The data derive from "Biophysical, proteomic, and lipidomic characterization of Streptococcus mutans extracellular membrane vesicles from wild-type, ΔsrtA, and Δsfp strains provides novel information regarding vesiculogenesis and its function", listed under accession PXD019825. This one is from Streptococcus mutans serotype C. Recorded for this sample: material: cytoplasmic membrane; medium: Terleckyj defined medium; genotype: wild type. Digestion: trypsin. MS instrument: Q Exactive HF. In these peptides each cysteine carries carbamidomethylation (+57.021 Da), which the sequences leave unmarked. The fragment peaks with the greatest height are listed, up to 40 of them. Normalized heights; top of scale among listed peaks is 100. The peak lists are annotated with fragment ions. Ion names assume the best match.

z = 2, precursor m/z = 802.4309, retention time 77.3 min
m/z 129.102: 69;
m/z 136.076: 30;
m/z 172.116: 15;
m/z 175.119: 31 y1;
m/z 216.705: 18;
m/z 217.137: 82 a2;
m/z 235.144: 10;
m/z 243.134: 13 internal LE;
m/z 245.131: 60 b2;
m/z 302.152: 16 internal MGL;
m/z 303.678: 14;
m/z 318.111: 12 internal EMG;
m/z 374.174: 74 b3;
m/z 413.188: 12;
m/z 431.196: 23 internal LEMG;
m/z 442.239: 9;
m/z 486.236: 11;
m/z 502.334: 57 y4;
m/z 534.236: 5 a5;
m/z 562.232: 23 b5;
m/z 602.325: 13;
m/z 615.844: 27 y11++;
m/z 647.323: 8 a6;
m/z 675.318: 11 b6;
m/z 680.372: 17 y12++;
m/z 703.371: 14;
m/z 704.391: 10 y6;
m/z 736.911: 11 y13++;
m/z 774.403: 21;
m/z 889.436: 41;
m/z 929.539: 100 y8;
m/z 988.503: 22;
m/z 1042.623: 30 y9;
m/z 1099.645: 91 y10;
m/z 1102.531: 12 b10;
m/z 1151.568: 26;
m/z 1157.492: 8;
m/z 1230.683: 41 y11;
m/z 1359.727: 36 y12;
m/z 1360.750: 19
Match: MLEMGLKPSDILTR
Confidence: 99%
PTMs: none
Molecular formula: C69H122N18O21S2
Calculated mass: 1602.8473 Da
Explained intensity: 69%
Cleavages seen: 9 of 13
Protein match: Dihydroxy-acid dehydratase (ilvD, Q8DRT7)
Residues: 248-261
Precursor neutral mass: 1602.847 Da
Probably mixed in: SGNPSMGVGAGNGAVYVDATANLER/3 at m/z 803.05, with y5 at 602.33, y6 at 703.37, y7 at 774.40, y8 at 889.44, y9 at 988.50, y10 at 1151.57, b14 at 1157.49